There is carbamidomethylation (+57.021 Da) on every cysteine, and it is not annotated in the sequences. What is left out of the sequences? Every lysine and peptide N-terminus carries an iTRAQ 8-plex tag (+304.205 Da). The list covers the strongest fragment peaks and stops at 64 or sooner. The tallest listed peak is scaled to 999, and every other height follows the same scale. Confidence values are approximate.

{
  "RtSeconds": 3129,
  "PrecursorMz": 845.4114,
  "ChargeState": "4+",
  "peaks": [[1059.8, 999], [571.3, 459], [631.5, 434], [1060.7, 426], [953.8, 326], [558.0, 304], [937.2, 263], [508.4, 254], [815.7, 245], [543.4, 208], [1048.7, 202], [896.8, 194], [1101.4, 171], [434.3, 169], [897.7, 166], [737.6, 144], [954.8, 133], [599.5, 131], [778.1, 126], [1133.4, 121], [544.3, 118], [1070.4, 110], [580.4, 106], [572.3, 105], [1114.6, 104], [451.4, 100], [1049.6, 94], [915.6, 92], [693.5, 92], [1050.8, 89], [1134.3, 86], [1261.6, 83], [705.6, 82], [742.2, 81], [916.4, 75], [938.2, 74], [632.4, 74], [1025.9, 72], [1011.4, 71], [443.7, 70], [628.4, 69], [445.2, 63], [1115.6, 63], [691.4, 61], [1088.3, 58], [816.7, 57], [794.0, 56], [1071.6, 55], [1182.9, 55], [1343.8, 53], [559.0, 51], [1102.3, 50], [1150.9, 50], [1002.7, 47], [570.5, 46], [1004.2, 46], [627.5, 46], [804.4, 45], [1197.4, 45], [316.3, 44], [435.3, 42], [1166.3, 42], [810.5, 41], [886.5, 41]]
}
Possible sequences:
- EHPW[Dioxidation]EVM[Oxidation]PDLYFYRDPEEIEK, 85%
Modifications: dioxidation on W4 and oxidation on M7
Elemental formula: C140[13C]14H224N34[15N]2O47S
Calculated monoisotopic mass: 3377.6376 Da
Mass error: -6.2 ppm
Intensity explained: 61%
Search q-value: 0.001
Observed mass: 3377.616 Da
Order taken from the database: E1-H2, P3-W4, P8-D9, Y13-D15, P16-E18
Fragment assignments: 1059.8 is y14++; 571.3 is b2; 631.5 is b7++; 953.8 is y12++; 558.0 is b6++; 508.4 is b5++; 815.7 is y10++; 543.4 is a2; 1048.7 is y6; 434.3 is b1 or y1-NH3; 737.6 is b9++; 778.1 is b15+++; 1133.4 is y15++; 580.4 is y2; 572.3 is b2 isotope; 1114.6 is b6; 451.4 is y1; 1049.6 is y6 isotope; 693.5 is y3; 1261.6 is b7; 742.2 is y9++; 443.7 is b4++; 1115.6 is b6 isotope; 794.0 is b10++; 1182.9 is y16++; 1343.8 is b18++; 1166.3 is b15++; 886.5 is b4

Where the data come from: The sample under study is from Rattus rattus. For digestion, trypsin was used. Instrument: LTQ Orbitrap Velos; fragmentation: CID. Fragment tolerance: 0.5 m/z.